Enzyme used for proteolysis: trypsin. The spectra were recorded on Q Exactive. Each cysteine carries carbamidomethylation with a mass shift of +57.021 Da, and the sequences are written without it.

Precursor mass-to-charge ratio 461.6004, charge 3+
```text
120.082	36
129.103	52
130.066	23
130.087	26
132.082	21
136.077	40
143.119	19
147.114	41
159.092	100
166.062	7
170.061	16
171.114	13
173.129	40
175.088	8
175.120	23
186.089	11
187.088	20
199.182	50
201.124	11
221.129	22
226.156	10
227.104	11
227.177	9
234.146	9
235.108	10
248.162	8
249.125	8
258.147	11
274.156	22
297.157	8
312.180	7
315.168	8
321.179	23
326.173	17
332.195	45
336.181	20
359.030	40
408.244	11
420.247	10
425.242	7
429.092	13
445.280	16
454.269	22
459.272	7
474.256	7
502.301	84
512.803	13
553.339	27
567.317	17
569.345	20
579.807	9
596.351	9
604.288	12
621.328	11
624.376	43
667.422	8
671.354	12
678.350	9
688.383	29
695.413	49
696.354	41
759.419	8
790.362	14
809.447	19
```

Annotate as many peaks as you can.
129.10: y1-H2O
130.09: y1-NH3
143.12: int. VA-CO
147.11: y1
159.09: W immonium
171.11: int. VA
186.09: int. GQ
226.16: b2
227.10: int. PE
258.15: y2-NH3
315.17: y3-NH3
326.17: int. PEV
332.20: y3
336.18: y6-NH3^2+
425.24: int. PEVV
445.28: y4
454.27: b4
502.30: y5
553.34: b5
567.32: int. PEVVAA
624.38: b6
667.42: a7
671.35: y6-NH3
688.38: y6
695.41: b7
759.42: y7

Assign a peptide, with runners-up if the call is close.
KPEVVAAWGIGQK, probability 99%

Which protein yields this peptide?
COP9 signalosome complex subunit 8 (CSN8, P43255), residues 73 to 85 (not unique: other genes encoding it, 1).

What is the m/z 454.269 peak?
Peak at m/z 454.269, assigned b4: the first 4 residues (KPEV), charge 1+.

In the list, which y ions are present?
y1, y3, y4, y5, y6 and y7.